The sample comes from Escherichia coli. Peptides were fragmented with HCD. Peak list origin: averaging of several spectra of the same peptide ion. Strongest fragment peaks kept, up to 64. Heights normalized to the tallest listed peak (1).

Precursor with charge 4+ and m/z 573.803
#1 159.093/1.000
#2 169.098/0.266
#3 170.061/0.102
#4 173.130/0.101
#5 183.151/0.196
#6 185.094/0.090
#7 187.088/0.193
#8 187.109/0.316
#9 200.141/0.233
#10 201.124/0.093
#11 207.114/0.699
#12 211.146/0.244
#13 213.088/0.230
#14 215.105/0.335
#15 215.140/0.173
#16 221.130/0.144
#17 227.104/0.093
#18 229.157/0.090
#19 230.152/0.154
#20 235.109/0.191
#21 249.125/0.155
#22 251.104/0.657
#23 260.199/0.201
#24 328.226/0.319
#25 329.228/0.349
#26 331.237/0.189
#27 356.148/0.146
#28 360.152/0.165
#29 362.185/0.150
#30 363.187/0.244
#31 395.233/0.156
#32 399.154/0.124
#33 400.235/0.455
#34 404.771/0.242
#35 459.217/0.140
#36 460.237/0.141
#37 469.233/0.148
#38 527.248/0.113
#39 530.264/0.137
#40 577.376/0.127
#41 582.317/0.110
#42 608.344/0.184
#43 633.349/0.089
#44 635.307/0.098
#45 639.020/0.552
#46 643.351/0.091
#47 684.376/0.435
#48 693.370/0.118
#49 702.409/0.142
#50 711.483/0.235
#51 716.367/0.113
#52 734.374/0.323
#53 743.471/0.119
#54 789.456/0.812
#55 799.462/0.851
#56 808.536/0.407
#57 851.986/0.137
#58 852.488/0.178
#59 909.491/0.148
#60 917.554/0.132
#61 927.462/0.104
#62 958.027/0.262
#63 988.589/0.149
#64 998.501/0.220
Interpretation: VDYPDGEKWTLAKPDFVALK
Conf.: near certain
Could also be: -
Intensity explained: 36%
Order not shown by the fragments: V1-D2, G6-L11, P14-D15, F16-V17, L19-K20
Peak labels:
#1 159.093/1.000 [immonium W]
#2 169.098/0.266 [unknown]
#3 170.061/0.102 [unknown]
#4 173.130/0.101 [unknown]
#5 183.151/0.196 [unknown]
#6 185.094/0.090 [unknown]
#7 187.088/0.193 [unknown]
#8 187.109/0.316 [a2]
#9 200.141/0.233 [unknown]
#10 201.124/0.093 [unknown]
#11 207.114/0.699 [unknown]
#12 211.146/0.244 [unknown]
#13 213.088/0.230 [unknown]
#14 215.105/0.335 [b2]
#15 215.140/0.173 [unknown]
#16 221.130/0.144 [unknown]
#17 227.104/0.093 [unknown]
#18 229.157/0.090 [unknown]
#19 230.152/0.154 [unknown]
#20 235.109/0.191 [unknown]
#21 249.125/0.155 [unknown]
#22 251.104/0.657 [unknown]
#23 260.199/0.201 [y2]
#24 328.226/0.319 [unknown]
#25 329.228/0.349 [unknown]
#26 331.237/0.189 [y3]
#27 356.148/0.146 [unknown]
#28 360.152/0.165 [int PDF]
#29 362.185/0.150 [unknown]
#30 363.187/0.244 [unknown]
#31 395.233/0.156 [y7++]
#32 399.154/0.124 [int PDGE]
#33 400.235/0.455 [unknown]
#34 404.771/0.242 [unknown]
#35 459.217/0.140 [unknown]
#36 460.237/0.141 [unknown]
#37 469.233/0.148 [unknown]
#38 527.248/0.113 [int PDGEK]
#39 530.264/0.137 [int PDFVA]
#40 577.376/0.127 [y5]
#41 582.317/0.110 [unknown]
#42 608.344/0.184 [unknown]
#43 633.349/0.089 [unknown]
#44 635.307/0.098 [unknown]
#45 639.020/0.552 [y17+++]
#46 643.351/0.091 [int PDFVAL]
#47 684.376/0.435 [unknown]
#48 693.370/0.118 [y18+++]
#49 702.409/0.142 [unknown]
#50 711.483/0.235 [unknown]
#51 716.367/0.113 [unknown]
#52 734.374/0.323 [unknown]
#53 743.471/0.119 [unknown]
#54 789.456/0.812 [y7]
#55 799.462/0.851 [unknown]
#56 808.536/0.407 [unknown]
#57 851.986/0.137 [y15++]
#58 852.488/0.178 [y15++ isotope]
#59 909.491/0.148 [y16++]
#60 917.554/0.132 [y8]
#61 927.462/0.104 [unknown]
#62 958.027/0.262 [y17++]
#63 988.589/0.149 [y9]
#64 998.501/0.220 [unknown]